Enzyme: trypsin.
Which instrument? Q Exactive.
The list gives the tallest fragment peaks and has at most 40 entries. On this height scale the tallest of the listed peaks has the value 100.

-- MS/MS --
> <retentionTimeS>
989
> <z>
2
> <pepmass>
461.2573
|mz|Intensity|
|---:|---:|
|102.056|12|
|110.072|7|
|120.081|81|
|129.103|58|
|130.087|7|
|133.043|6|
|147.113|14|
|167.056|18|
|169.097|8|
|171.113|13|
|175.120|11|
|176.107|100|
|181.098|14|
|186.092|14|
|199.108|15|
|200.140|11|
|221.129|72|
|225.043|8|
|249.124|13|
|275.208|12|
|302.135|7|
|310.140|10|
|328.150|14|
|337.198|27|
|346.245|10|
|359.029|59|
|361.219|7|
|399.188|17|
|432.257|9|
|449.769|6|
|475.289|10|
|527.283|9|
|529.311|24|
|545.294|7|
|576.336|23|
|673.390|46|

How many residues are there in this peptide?
The peptide has 8 residues.

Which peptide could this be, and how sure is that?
{"FTPTEAKK": "confident"}

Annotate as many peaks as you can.
120.081 immonium F; 221.129 a2; 129.103 y1-H2O; 673.390 y6; 337.198 y6^2; 576.336 y5; 399.188 int. PTEA; 199.108 int. TP; 328.150 int. PTE; 147.113 y1; 181.098 int. TP-H2O; 171.113 int. TP-CO; 249.124 b2; 102.056 immonium E; 275.208 y2; 200.140 int. AK; 310.140 int. PTE-H2O; 346.245 y3; 475.289 y4; 527.283 int. PTEAK; 302.135 int. TEA; 130.087 y1-NH3

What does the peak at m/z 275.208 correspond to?
At m/z 275.208 the ion is y2, which denotes the last 2 residues (KK), charge 1+.

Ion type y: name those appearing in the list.
y1, y2, y3, y4, y5 and y6.

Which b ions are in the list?
b2.